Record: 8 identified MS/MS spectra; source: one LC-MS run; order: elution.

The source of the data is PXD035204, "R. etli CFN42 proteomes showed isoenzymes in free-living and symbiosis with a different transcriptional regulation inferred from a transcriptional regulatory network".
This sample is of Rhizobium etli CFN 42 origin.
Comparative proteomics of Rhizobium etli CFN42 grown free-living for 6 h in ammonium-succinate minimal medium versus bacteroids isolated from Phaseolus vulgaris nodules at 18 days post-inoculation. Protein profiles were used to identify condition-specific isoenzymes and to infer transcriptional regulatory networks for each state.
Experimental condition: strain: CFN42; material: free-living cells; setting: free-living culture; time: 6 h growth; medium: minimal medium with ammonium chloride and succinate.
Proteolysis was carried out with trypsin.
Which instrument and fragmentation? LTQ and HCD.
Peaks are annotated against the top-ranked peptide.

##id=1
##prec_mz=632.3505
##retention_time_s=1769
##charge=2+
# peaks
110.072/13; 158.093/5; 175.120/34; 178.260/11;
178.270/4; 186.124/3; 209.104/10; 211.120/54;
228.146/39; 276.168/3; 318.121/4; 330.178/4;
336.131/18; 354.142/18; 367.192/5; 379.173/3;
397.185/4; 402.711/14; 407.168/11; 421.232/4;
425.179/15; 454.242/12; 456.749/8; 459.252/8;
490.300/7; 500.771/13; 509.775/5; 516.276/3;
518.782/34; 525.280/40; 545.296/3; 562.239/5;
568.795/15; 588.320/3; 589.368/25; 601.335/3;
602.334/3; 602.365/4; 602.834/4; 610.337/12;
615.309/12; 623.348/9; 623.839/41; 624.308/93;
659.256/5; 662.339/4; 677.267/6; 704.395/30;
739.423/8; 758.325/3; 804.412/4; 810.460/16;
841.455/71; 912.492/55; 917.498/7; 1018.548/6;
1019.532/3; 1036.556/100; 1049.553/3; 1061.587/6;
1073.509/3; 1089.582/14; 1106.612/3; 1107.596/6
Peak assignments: y1 +R (175.120), y6 (602.365), y7 +H (739.423), y8 +A (810.460), y10 +PE (1036.556), y10(2+) (518.782), b2 +AR (228.146), b4 +PE (454.242), b5 +A (525.280), b6 +H (662.339), b7(2+) +A (367.192), b8 +A (804.412), b8(2+) (402.711), b9 +I (917.498), b9(2+) (459.252), b10 +T (1018.548), b10(2+) (509.775), b11 +A (1089.582), b11(2+) (545.296), y1-NH3 (158.093), y3-NH3 (330.178), y10-NH3 (1019.532), y11-NH3(2+) (588.320), b2-NH3 (211.120), b10-H2O(2+) (500.771), a11 (1061.587), prec-H2O(2+) (623.348), prec-NH3(2+) (623.839), int AH (209.104), imm(H) (110.072)
Best hit: ARPEAHAAITAR (confidence 0.99)
Mods: none
Formula: C53H90N20O16
Theoretical neutral mass: 1262.6844 Da
Explained intensity: 52%
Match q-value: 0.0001
Neutral mass: 1262.686 Da
Likely also present: ESHAHDVTITR [z=2] - y2 (276.168), b3 (354.142), b4 (425.179), y4 (490.300), b5 (562.239), y5 (589.368), b6 (677.267), y6 (704.395), y7 (841.455), y8 (912.492), y9 (1049.553)

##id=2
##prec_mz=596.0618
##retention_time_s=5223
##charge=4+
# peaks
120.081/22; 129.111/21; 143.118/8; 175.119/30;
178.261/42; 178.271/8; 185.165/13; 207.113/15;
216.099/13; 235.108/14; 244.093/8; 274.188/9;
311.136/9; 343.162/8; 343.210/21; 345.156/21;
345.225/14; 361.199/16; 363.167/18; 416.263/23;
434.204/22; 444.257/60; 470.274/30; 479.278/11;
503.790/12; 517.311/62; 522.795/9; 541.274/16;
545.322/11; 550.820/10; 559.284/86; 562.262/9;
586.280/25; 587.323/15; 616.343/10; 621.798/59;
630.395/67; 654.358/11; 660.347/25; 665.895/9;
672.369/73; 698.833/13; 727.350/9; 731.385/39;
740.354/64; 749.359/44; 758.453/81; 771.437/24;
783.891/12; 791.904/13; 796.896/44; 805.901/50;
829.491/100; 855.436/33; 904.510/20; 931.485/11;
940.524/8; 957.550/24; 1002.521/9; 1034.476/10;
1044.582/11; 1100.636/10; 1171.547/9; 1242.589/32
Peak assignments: y1 +R (175.119), y3 +PA (343.210), y4 +T (444.257), y5 +D (559.284), y6 +I (672.369), y7 +V (771.437), b10 (1171.547), b10(2+) (586.280), b11 +A (1242.589), b11(2+) (621.798), b13(2+) +PG (698.833), b14(2+) +T (749.359), b15(2+) +I (805.901), b16(2+) +V (855.436), y5-H2O (541.274), y6-H2O (654.358), b14-H2O(2+) (740.354), b15-H2O(2+) (796.896)
Best hit: RQEVAYESAHAPGTIVIDTPAR (confidence 0.99)
Mods: none
Formula: C103H165N31O34
Theoretical neutral mass: 2380.2135 Da
Explained intensity: 42%
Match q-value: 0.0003
Neutral mass: 2380.218 Da
Likely also present: FSQAQLTAAVR [z=2] - b2 (235.108), y2 (274.188), y3 (345.225), b3 (363.167), y4 (416.263), b4 (434.204), y5 (517.311), b5 (562.262), y6 (630.395), y7 (758.453), y8 (829.491), y9 (957.550), y10 (1044.582)

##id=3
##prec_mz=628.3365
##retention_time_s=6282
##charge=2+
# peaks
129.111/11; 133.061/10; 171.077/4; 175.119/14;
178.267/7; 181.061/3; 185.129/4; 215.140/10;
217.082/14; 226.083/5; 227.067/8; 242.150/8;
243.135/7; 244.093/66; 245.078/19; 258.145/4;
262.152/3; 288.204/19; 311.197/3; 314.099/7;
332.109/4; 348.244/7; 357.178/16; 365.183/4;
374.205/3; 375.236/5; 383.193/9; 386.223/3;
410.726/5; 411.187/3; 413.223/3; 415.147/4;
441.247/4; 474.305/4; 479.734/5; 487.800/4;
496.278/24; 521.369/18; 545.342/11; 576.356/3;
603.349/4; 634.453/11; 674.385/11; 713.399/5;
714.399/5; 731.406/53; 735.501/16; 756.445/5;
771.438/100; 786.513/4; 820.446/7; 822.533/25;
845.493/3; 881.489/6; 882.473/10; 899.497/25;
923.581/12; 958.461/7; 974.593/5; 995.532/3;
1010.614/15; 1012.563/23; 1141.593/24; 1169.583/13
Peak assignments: y1 +R (175.119), y2 +L (288.204), y5 +SLD (603.349), y6 +A (674.385), y7 +P (771.438), y7(2+) (386.223), y8 +Q (899.497), b2 +DQ (244.093), b3 +I (357.178), y8-H2O (881.489), y8-NH3 (882.473), y8-H2O(2+) (441.247), b2-H2O (226.083), b2-NH3 (227.067), int QI (242.150)
Best hit: DQIQPASLDLR (confidence 0.99)
Mods: none
Formula: C53H90N16O19
Theoretical neutral mass: 1254.6568 Da
Explained intensity: 39%
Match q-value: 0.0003
Neutral mass: 1254.658 Da

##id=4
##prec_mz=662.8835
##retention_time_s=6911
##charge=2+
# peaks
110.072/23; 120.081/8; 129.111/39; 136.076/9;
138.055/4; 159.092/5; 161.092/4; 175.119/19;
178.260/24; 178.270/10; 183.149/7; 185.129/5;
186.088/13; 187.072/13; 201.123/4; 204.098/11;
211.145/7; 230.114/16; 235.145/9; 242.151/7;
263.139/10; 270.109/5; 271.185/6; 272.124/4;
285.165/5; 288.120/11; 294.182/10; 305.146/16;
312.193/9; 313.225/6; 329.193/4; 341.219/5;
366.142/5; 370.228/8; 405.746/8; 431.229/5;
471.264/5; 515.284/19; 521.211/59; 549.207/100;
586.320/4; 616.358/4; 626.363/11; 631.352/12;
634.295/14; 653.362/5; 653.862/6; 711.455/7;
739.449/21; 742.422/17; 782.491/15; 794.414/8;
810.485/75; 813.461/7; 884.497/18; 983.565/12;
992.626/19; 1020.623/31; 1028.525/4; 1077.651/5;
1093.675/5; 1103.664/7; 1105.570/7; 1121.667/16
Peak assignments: y2 +QG (204.098), y3 +T (305.146), y5 +PI (515.284), y6 +A (586.320), b5 (626.363), b6 +I (739.449), b6(2+) (370.228), b7 +A (810.485), b7(2+) (405.746), b9 +PI (1020.623), b10 +T (1121.667), y2-H2O (186.088), y2-NH3 (187.072), y3-NH3 (288.120), b10-H2O (1103.664), b11-H2O(2+) (616.358), a6 (711.455), a7 (782.491), a9 (992.626), a10 (1093.675), int PIT-H2O (294.182), int PIT (312.193)
Best hit: RVEIQIAPITQG (confidence 0.90)
Mods: none
Formula: C58H101N17O18
Theoretical neutral mass: 1323.7510 Da
Explained intensity: 38%
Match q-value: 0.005
Neutral mass: 1323.752 Da

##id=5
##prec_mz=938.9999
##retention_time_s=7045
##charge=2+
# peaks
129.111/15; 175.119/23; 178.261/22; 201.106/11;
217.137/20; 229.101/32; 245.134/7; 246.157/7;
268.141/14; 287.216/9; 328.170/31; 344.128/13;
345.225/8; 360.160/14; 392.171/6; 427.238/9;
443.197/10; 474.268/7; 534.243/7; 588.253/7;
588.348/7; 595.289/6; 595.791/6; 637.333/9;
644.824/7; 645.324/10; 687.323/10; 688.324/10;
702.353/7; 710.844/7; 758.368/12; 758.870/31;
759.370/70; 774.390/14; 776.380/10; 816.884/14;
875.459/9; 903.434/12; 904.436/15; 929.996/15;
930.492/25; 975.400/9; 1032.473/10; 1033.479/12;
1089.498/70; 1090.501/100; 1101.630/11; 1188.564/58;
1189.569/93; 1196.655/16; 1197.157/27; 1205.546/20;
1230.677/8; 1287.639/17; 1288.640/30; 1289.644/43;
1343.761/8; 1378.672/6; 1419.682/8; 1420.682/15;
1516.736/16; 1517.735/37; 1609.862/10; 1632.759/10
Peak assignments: y1 +R (175.119), y5 (588.348), y8 +ASE (875.459), y10 +LI (1101.630), y11 +E (1230.677), y12 +I (1343.761), y14 +HE (1609.862), b2 +[Gln->pyro-Glu]-QR (268.141), b4 +HE (534.243), b11 (1289.644), b11(2+) (645.324), b12(2+) +N (702.353), b6-H2O (758.368), prec-H2O(2+) (929.996), prec-NH3(2+) (930.492)
Best hit: [Gln->pyro-Glu]-QRHEIELIASENIVSR (confidence 0.99)
Mods: cyclisation to pyroglutamate on the N-terminus
Formula: C80H133N25O27
Theoretical neutral mass: 1875.9803 Da
Explained intensity: 17%
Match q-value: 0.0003
Neutral mass: 1875.985 Da
Likely also present: MLDPMVVGEEHYEVAR [z=2] - b2 (245.134), y2 (246.157), y3 (345.225), b3 (360.160), y4 (474.268), b5 (588.253), y5 (637.333), b6 (687.323), y6 (774.390), y7 (903.434), y8 (1032.473), y9 (1089.498), y10 (1188.564), y11 (1287.639)

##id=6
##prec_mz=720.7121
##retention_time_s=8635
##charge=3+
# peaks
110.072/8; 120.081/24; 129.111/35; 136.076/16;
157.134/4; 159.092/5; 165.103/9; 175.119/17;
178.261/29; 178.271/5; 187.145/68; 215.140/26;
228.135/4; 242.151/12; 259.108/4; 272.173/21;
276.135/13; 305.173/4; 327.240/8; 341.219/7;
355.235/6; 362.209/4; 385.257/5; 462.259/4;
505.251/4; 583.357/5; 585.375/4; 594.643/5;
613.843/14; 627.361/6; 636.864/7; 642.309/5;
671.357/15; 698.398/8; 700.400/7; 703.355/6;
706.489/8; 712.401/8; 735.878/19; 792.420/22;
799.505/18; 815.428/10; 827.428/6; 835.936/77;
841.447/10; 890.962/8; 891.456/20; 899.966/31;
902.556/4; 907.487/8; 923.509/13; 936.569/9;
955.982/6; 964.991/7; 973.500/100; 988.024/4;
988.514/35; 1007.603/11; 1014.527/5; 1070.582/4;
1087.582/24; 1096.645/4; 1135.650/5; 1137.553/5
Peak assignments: y1 +R (175.119), y3 +PL (385.257), y6 +GQG (627.361), y7 +A (698.398), y9 +PQ (923.509), y9(2+) (462.259), y10 +F (1070.582), y11(2+) +R (613.843), y12(2+) +D (671.357), y13(2+) +E (735.878), y14(2+) +L (792.420), y15(2+) +S (835.936), y16(2+) +Q (899.966), y17(2+) +F (973.500), b2 +TI (215.140), b3 +F (362.209), y15-NH3(2+) (827.428), y16-H2O(2+) (890.962), y16-NH3(2+) (891.456), y17-NH3(2+) (964.991), a2 (187.145), int FQ (276.135), imm(F) (120.081)
Best hit: TIFQSLEDRFPQAGQGPLR (confidence 0.99)
Mods: none
Formula: C96H150N28O29
Theoretical neutral mass: 2159.1124 Da
Explained intensity: 56%
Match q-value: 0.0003
Neutral mass: 2159.114 Da

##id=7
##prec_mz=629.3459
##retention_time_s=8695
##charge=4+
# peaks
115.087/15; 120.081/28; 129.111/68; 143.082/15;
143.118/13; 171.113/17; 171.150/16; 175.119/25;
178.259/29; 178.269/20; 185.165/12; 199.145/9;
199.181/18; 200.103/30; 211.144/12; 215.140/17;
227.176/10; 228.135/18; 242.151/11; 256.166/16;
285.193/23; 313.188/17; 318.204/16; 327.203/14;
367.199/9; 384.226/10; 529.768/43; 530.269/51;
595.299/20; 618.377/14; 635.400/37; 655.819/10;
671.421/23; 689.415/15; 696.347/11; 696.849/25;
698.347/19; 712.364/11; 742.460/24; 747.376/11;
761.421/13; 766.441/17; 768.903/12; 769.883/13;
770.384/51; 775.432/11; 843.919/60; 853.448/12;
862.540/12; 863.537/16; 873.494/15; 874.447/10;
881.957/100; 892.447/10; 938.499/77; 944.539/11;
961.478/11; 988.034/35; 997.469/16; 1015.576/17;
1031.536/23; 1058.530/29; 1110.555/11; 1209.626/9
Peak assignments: y1 +R (175.119), y5 (635.400), y5(2+) (318.204), y6 +M (766.441), y15(2+) (853.448), y16(2+) +G (881.957), y17(2+) +I (938.499), y18(2+) +V (988.034), b2 +AA (143.082), b3 +G (200.103), b4 +L (313.188), b5 +A (384.226), y5-NH3 (618.377), a2 (115.087), a4 (285.193), int AGV (228.135), int AGL (242.151), int GVV (256.166), int AGVV (327.203)
Best hit: AAGLAGVVIGANRPDGTLDMPLIHR (confidence 0.90)
Mods: none
Formula: C109H184N34O32S
Theoretical neutral mass: 2513.3537 Da
Explained intensity: 36%
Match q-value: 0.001
Neutral mass: 2513.354 Da

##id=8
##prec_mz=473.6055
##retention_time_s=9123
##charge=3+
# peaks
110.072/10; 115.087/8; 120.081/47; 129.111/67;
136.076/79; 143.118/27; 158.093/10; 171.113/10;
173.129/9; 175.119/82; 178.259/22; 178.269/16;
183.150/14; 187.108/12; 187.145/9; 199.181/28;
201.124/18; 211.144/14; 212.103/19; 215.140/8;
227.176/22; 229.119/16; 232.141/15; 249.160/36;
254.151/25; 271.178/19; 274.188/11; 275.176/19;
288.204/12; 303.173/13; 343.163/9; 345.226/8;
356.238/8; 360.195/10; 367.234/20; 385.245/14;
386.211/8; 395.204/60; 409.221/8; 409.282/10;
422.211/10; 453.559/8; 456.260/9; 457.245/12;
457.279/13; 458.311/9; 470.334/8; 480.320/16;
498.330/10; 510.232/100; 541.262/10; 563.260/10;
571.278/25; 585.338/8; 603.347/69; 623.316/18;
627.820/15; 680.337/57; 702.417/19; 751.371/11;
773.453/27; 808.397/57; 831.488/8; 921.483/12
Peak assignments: y1 +R (175.119), y2 +G (232.141), y3 +Y (395.204), y4 +D (510.232), y5 +I (623.316), y6 +G (680.337), y7 +A (751.371), y8 +G (808.397), y9 +I (921.483), b2 +LL (227.176), b4 +AS (385.245), b5 +I (498.330), y1-NH3 (158.093), b4-H2O (367.234), b5-H2O (480.320), a2 (199.181), a5 (470.334), int IG-CO (143.118), int IG (171.113), int SI-CO (173.129), int SI (201.124), int ID (229.119), imm(Y) (136.076)
Best hit: LLASIIGAGIDYGR (confidence 0.99)
Mods: none
Formula: C64H107N17O19
Theoretical neutral mass: 1417.7929 Da
Explained intensity: 50%
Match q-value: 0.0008
Neutral mass: 1417.795 Da